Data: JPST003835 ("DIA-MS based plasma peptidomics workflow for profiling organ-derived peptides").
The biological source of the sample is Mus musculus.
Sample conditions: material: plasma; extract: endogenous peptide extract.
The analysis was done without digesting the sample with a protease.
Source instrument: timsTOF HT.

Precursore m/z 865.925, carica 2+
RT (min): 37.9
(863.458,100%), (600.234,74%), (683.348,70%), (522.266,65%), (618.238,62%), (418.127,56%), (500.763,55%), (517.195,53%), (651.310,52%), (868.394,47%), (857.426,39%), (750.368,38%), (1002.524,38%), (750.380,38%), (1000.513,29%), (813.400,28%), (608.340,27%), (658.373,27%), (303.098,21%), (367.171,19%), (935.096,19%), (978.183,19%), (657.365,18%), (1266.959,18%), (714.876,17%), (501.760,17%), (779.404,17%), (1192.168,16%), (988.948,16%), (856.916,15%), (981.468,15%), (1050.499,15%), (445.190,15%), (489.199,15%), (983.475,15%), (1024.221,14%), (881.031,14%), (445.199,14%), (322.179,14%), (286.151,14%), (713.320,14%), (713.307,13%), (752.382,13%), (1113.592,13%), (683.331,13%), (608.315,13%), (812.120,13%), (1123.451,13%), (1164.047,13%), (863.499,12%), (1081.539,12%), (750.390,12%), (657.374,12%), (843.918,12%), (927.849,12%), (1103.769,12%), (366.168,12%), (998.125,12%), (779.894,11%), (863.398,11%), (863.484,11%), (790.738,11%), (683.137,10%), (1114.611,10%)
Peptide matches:
1. (+42.01)-MEDVTLHIVERPYS (0.99)
Mods: acetylation on the N-terminus | Formula: C76H119N19O25S | Backbone bonds with an ion: 12 of 13 | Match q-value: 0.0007 | Protein's organism: Mus musculus | Precursor neutral mass: 1729.835 Da | Order not fixed by the main ion series: P12-Y13
Ions assigned:
mz,ion
286.151,internal ER
303.098,b2
366.168,y3
418.127,b3
445.190,internal EDVT
489.199,a4
500.763,y8(2+)
517.195,b4
522.266,y4
600.234,b5-H2O
618.238,b5
651.310,y5
657.365,y11(2+)
683.348,b11(2+)
713.320,b6-H2O
714.876,y12(2+)
750.380,y6
779.404,y13(2+)
813.400,b13(2+)
856.916,p-H2O(2+)
863.458,y7
868.394,b7
981.468,b8
1000.513,y8
1113.592,y9